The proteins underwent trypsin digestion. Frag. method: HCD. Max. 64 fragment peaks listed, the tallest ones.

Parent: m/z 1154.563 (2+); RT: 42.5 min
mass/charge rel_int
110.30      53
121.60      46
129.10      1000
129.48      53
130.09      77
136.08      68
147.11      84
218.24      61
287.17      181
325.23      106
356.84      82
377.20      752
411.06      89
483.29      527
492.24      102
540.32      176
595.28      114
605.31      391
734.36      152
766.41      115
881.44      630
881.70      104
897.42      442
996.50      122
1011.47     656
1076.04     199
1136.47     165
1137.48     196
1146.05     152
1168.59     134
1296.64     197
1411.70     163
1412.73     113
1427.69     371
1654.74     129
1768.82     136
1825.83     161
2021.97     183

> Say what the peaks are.
147.11 = y1, 377.20 = y3, 492.24 = y4, 605.31 = y5, 734.36 = y6, 897.42 = y7, 996.50 = y8, 1168.59 = y10, 1296.64 = y12, 1427.69 = y13, 1768.82 = y16, 1825.83 = y17, 2021.97 = y19, 1011.47 = y19^2, 287.17 = b3, 483.29 = b5, 540.32 = b6, 766.41 = b8, 881.44 = b9, 1411.70 = b15, 129.10 = y1-H2O, 130.09 = y1-NH3, 1654.74 = y15-NH3, 1146.05 = p-NH3^2, 325.23 = int(KPV), 595.28 = int(PVGPED), 136.08 = imm. Y

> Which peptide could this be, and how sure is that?
SAKPVGPEDMGATAVYELDTEK
Probability correct: 0.99

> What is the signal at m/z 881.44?
That peak, m/z 881.44, is b9: the first 9 residues (SAKPVGPED), charge 1+.

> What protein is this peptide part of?
E3 ubiquitin-protein ligase RNF113A (RNF113A, O15541), residues 105 to 126.

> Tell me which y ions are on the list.
y1, y3, y4, y5, y6, y7, y8, y10, y12, y13, y16, y17 and y19.

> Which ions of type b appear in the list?
b3, b5, b6, b8, b9 and b15.